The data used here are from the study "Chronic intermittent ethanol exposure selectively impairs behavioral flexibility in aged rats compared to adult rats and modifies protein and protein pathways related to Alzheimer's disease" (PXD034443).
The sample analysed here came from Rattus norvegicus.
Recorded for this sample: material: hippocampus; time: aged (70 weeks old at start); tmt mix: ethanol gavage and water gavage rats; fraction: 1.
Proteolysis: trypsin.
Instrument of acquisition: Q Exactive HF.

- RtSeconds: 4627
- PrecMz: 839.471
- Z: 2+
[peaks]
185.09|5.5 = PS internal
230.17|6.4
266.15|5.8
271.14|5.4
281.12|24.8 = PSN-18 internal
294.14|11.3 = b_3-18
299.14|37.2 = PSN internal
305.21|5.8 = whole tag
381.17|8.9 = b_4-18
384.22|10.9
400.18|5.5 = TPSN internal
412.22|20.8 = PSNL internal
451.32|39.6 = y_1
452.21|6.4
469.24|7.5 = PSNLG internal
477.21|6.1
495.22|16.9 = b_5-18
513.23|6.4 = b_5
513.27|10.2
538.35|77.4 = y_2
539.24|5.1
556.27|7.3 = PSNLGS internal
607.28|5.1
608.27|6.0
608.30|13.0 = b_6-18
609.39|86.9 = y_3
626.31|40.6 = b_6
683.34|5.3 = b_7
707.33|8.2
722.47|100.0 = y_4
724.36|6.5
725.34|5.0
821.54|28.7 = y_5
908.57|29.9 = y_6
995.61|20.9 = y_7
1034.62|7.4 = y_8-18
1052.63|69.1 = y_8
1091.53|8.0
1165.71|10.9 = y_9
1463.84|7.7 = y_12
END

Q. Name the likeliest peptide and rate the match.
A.
- [+42.0106]-ATPSNLGSSVLASK[+304.2071] (confidence 0.99)

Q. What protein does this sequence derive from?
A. Phosphatidylinositol 5-phosphate 4-kinase type-2 alpha (Pip4k2a, Q9R0I8), residues 2 to 15.

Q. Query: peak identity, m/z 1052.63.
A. m/z: 1052.63 | Ion: y_8 | Description: the last 8 residues (GSSVLASK), charge 1+